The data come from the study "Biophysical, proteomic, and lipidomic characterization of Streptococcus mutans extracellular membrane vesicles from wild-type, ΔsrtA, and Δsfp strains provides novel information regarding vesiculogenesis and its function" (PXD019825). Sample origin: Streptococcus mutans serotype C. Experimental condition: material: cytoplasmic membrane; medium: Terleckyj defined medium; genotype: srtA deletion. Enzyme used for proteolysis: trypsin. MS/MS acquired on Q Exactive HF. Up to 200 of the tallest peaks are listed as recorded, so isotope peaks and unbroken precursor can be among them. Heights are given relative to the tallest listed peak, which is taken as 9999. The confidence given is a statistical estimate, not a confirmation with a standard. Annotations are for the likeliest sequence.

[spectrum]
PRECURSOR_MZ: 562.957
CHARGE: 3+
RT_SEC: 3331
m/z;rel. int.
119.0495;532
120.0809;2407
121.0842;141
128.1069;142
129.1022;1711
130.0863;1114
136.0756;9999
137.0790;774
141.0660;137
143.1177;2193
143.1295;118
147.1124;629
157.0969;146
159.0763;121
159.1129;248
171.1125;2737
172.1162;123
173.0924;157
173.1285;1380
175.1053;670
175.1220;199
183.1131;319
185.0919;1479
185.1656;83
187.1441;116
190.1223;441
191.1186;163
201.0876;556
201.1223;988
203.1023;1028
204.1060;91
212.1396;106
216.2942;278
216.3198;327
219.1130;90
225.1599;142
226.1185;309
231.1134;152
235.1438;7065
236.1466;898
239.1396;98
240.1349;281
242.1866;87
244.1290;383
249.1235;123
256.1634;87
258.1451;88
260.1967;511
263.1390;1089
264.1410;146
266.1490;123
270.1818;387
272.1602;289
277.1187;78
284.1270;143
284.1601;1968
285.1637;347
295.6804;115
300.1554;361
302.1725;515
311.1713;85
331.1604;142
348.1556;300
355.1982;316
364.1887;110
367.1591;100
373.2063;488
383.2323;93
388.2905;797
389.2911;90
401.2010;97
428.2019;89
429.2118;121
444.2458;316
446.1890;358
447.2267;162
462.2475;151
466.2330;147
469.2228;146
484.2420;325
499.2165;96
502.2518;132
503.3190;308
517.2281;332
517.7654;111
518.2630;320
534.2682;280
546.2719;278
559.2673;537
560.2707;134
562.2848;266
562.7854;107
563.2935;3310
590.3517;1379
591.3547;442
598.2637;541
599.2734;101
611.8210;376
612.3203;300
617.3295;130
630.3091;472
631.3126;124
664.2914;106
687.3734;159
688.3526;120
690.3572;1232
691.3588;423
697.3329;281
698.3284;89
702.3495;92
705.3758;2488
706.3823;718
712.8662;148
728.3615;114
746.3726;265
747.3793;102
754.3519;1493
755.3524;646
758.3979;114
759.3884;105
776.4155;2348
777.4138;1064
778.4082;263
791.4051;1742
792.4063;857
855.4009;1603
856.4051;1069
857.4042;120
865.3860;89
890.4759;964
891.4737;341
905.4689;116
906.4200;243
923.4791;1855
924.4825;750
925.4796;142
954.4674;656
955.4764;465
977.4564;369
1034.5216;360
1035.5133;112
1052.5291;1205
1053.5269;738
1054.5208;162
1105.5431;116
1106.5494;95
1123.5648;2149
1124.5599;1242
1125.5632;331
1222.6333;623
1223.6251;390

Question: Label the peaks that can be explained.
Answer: immonium F (120.0809), immonium F+i (121.0842), y1-18 (129.1022), y1-17 (130.0863), immonium Y (136.0756), immonium Y+i (137.0790), int(VA-28) (143.1177), y1 (147.1124), int(VA) (171.1125), int(VA)+i (172.1162), int(AE-28) (173.0924), int(VT-28) (173.1285), int(VT-18) (183.1131), int(TT-18) (185.0919), int(FA-28) (191.1186), int(AE) (201.0876), int(VT) (201.1223), int(TT) (203.1023), int(TT)+i (204.1060), int(FA) (219.1130), a2 (235.1438), a2+i (236.1466), y2-18 (242.1866), int(DK) (244.1290), int(EF-28) (249.1235), y2 (260.1967), b2 (263.1390), b2+i (264.1410), int(TVA) (272.1602), int(EF) (277.1187), int(VTT-18) (284.1601), int(VTT-18)+i (285.1637), y5(2+) (295.6804), int(VAE) (300.1554), int(VTT) (302.1725), int(SDK) (331.1604), int(AEF) (348.1556), b3 (364.1887), int(TTVA) (373.2063), y3 (388.2905), y3+i (389.2911), int(TVAE) (401.2010), int(SDKI) (444.2458), int(N(deam)SDK) (446.1890), b4-18 (447.2267), y8(2+) (462.2475), y4 (503.3190), y9-18(2+) (517.7654), y5 (590.3517), y5+i (591.3547), y11(2+) (611.8210), y11(2+)+i (612.3203), b6-18 (617.3295), y6-18 (687.3734), y6-17 (688.3526), y6 (705.3758), y6+i (706.3823), y13(2+) (712.8662), b7-18 (746.3726), b7-18+i (747.3793), y7-18 (758.3979), y7-17 (759.3884), y7 (776.4155), y7+i (777.4138), y8-18 (905.4689), y8 (923.4791), y8+i (924.4825), y8+2i (925.4796), y9-18 (1034.5216), y9 (1052.5291), y9+i (1053.5269), y10-18 (1105.5431), y10-18+i (1106.5494), y10 (1123.5648), y10+i (1124.5599), y10+2i (1125.5632), y11 (1222.6333)

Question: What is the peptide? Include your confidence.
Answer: YVTTVAEFAN(deam)SDKIK [0.99]

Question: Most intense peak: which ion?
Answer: m/z 136.0756 = immonium Y; the immonium ion of tyrosine.

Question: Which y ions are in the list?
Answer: y1, y2, y3, y4, y5, y6, y7, y8, y9, y10, y11 and y13.

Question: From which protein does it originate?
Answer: Trypsin-like peptidase domain-containing protein (IGS65_007600, A0AAX1K1I7), residues 167 to 181.